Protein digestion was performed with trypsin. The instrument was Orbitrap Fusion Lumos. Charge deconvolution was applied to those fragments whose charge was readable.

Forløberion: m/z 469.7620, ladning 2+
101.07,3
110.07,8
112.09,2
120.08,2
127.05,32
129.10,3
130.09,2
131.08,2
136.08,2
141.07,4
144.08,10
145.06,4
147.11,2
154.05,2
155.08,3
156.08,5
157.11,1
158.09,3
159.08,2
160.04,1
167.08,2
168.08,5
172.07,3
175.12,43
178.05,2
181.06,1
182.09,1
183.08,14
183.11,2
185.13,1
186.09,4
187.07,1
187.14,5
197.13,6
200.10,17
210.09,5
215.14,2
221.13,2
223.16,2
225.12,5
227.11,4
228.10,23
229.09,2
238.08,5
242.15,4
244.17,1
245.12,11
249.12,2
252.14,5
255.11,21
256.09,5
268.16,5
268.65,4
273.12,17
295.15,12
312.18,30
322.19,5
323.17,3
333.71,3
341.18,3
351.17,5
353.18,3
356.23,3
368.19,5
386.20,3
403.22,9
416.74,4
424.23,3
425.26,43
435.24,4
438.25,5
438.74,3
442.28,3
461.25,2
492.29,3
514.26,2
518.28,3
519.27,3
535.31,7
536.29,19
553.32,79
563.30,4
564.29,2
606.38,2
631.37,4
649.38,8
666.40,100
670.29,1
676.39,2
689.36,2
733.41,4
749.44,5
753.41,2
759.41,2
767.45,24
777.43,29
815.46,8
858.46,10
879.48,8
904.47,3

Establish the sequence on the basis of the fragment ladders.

Precursor m/z 469.7620 at 2+ works out to 937.509 Da neutral mass.

y ladder, starting at 19.018 for water plus a proton, read from the C-terminus:
y1 175.12: +156.10 = R
y2 312.18: +137.06 = H
y3 425.26: +113.08 = L/I
y4 553.32: +128.06 = Q
y5 666.40: +113.08 = L/I
y6 767.45: +101.05 = T
Last y -> MH+ (whole peptide): 171.07 = N with the terminal +57.02

b ladder as read from the N-terminus, with a proton (1.007) as the base:
b1 172.07: +171.06 = N with the terminal +57.02
b2 273.12: +101.05 = T
b3 386.20: +113.08 = L/I
b4 514.26: +128.06 = Q
MH+ minus water minus the last b ion: 406.25 = residues not identified by this step

Result: (+57.02)-NTLQLHR, 937.509 Da (calculated). The masses do not tell L from I, so that choice is not read from the ladders.

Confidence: 90%
Annotation:
mz,ion
666.40,y5
553.32,y4
425.26,y3
175.12,y1
312.18,y2
767.45,y6
255.11,b2-H2O
536.29,y4-NH3
273.12,b2
295.15,y2-NH3
245.12,a2
144.08,a1
649.38,y5-NH3
110.07,immonium H
535.31,y4-H2O
197.13,internal TL-H2O
187.14,internal TL-CO
256.09,b2-NH3
368.19,b3-H2O
749.44,y6-H2O
268.65,y4-NH3++
242.15,internal LQ
101.07,immonium Q
333.71,y5++
158.09,y1-NH3
172.07,b1
386.20,b3
492.29,internal LQLH
461.25,precursor-NH3++
514.26,b4
112.09,immonium R-NH3
215.14,internal TL
157.11,y1-H2O